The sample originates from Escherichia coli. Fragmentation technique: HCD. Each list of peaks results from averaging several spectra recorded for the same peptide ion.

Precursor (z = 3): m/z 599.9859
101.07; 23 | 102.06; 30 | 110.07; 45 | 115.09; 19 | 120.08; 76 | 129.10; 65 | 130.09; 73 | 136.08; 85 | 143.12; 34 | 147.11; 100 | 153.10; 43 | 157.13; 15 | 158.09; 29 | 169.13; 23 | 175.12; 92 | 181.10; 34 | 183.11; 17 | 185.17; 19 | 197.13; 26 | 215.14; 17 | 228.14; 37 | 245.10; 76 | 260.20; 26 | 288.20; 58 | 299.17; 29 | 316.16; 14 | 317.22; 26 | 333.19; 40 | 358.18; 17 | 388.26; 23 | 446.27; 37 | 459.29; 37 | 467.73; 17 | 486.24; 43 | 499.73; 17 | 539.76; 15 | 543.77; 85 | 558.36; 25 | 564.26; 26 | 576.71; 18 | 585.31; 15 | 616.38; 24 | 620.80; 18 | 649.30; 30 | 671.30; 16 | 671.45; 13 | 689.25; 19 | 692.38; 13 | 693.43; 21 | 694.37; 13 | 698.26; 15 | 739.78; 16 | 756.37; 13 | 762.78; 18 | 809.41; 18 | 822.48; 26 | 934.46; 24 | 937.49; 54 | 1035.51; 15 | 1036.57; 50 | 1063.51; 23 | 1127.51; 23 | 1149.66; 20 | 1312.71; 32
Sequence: PM(ox)IQYIVDEIVAAGIK, carrying a sodium ion in place of a proton (+21.982 Da) at an undetermined site, probability 0.95
Marked peaks: y_1 at 147.11 | imm Y at 136.08 | b_2 at 245.10 | y_1-NH3 at 130.09 | y_1-H2O at 129.10 | y_9 at 937.49 | y_10 at 1036.57 | b_4 at 486.24 | y_5 at 459.29 | b_2-CH4SO at 181.10 | y_12 at 1312.71 | b_5 at 649.30 | internal VAAG at 299.17 | y_8 at 822.48 | y_2 at 260.20 | y_3 at 317.22 | y_6 at 558.36 | y_4 at 388.26 | b_9 at 1127.51 | imm Q at 101.07 | b_9-CH4SO at 1063.51 | y_11 at 1149.66 | b_3 at 358.18 | b_5-CH4SO at 585.31 | y_7 at 671.45